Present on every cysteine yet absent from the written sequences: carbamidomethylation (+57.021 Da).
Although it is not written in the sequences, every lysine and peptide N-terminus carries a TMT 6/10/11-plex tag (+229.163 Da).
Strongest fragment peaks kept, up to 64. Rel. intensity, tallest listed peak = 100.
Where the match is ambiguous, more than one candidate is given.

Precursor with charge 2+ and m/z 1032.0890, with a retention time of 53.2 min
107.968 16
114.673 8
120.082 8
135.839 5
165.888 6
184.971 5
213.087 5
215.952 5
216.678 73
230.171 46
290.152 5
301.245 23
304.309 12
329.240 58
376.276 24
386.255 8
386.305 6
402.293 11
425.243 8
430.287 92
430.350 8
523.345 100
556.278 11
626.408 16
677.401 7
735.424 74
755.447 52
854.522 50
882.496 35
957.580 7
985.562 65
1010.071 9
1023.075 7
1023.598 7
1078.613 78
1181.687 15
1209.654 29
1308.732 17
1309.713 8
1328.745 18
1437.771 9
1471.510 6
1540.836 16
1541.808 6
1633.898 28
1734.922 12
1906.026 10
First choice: VTPVEVMPVFPDFK (confidence 0.99)
Modifications: only the fixed ones | Formula: C93[13C]8H157N17[15N]2O24S | Precursor error: +2.7 ppm | Intensity explained: 81% | Taxon: Rattus norvegicus | Precursor neutral mass: 2062.163 Da | Stretches of unproven order: P3-V4, P8-V9, P11-D12
Fragment annotation: y1 = 376.276 | y2 = 523.345 | y4 = 735.424 | y5 = 882.496 | y7 = 1078.613 | y8 = 1209.654 | y9 = 1308.732 | y10 = 1437.771 | y12 = 1633.898 | y13 = 1734.922 | b1 = 329.240 | b2 = 430.287 | b4 = 626.408 | b5 = 755.447 | b6 = 854.522 | b7 = 985.562 | b9 = 1181.687 | b10 = 1328.745 | b12 = 1540.836 | a1 = 301.245 | a2 = 402.293 | parent-H2O 2+ = 1023.075 | int PD = 213.087 | int PVEV = 425.243 | int PVEVM = 556.278 | immonium F = 120.082 | whole tag = 230.171

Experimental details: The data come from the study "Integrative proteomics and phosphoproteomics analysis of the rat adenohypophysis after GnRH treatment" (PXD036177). The specimen is from Rattus norvegicus. Conditions of this sample: material: adenohypophysis; multiplexed conditions: negative control and GnRH (gonadorelin) treated. Digestion enzyme: trypsin. Recorded with HCD fragmentation (instrument: Q Exactive HF).